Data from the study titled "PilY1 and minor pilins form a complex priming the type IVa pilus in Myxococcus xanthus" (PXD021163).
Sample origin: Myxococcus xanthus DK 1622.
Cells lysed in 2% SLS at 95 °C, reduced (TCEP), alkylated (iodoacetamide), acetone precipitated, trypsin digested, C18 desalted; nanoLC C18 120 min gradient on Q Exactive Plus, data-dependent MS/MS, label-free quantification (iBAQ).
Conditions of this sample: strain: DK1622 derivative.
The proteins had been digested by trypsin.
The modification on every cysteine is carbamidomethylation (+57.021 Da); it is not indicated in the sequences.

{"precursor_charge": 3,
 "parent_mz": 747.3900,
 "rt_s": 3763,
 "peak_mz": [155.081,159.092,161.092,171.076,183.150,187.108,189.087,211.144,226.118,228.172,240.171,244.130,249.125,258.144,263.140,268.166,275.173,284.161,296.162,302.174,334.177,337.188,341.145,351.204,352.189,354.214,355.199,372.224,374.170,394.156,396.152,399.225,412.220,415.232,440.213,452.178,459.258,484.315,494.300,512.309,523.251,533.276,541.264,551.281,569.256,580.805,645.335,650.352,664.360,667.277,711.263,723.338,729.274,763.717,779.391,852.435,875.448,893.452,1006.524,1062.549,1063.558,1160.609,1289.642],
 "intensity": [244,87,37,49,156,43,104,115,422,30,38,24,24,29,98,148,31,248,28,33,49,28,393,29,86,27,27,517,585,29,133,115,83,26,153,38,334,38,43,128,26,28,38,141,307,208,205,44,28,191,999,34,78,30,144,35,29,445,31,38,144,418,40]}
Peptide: TSLPLPQDVEPGIFTWSPQK (0.99)
Modified residues: none; Matched intensity: 55%; Bonds covered: 14 of 19; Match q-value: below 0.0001; From protein: Lipoprotein (MXAN_2710, Q1D8U6); Residues: 235-254; Taxon: Myxococcus xanthus
Interpreted peaks: 275.173 (y2 +QK), 372.224 (y3 +P), 459.258 (y4 +S), 645.335 (y5 +W), 893.452 (y7 +FT), 1006.524 (y8 +I), 1063.558 (y9 +G), 1160.609 (y10 +P), 580.805 (y10++), 1289.642 (y11 +E), 189.087 (b2 +TS), 302.174 (b3 +L), 399.225 (b4 +P), 512.309 (b5 +L), 852.435 (b8 +PQD), 258.144 (y2-NH3), 354.214 (y3-H2O), 355.199 (y3-NH3), 875.448 (y7-H2O), 171.076 (b2-H2O), 284.161 (b3-H2O), 494.300 (b5-H2O), 1062.549 (b10-H2O), 161.092 (a2), 484.315 (a5), 268.166 (internal-PGI), 341.145 (internal-PQD), 415.232 (internal-PGIF), 440.213 (internal-PQDV), 551.281 (internal-PLPQD), 569.256 (internal-PQDVE), 650.352 (internal-PLPQDV), 159.092 (imm(W))